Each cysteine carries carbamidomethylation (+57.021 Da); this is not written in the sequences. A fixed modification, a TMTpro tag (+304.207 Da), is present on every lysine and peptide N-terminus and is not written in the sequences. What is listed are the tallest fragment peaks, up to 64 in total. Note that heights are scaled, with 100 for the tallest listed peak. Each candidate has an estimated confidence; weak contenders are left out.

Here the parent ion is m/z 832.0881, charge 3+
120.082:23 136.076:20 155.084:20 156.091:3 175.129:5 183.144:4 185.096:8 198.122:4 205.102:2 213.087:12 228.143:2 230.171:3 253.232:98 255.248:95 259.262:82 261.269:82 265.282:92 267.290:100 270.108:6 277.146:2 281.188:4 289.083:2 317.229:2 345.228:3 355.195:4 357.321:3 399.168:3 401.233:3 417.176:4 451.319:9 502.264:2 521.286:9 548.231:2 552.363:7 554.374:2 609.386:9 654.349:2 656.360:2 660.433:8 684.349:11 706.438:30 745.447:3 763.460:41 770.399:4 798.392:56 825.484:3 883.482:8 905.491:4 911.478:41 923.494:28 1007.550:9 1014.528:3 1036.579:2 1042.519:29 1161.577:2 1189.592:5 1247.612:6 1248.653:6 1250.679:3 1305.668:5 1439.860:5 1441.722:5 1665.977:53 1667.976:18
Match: SEYNIMFGPDICGPGTK
Match confidence: 99%
Elemental formula: C98[13C]14H174N22[15N]4O33S2
Calculated monoisotopic mass: 2493.2529 Da
Mass error: -4.2 ppm
Share of listed intensity explained: 32%
Measured neutral mass: 2493.242 Da
Cleavage: one end was not made by the enzyme
Assignments: imm F 120.082, imm Y 136.076, internal GPD 270.108, internal FGPD 417.176, y1 451.319, b2 521.286, y2 552.363, y3 609.386, a3 656.360, b3 684.349, y4 706.438, y5-H2O 745.447, y5 763.460, a4 770.399, b4 798.392, a5 883.482, y6-H2O 905.491, b5 911.478, y6 923.494, y7 1036.579, b6 1042.519, b7 1189.592, y9 1248.653, y10 1305.668

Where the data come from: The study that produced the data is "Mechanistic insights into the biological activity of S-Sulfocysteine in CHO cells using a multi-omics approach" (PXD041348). The sample analysed here came from Cricetulus griseus. The sample: run type: fraction series; strain: CHO-K1 GS; material: cells; extract: tryptic peptides, high pH reversed-phase fraction; fraction: fraction 3. Digestion was done with trypsin. Instrument | timsTOF Pro.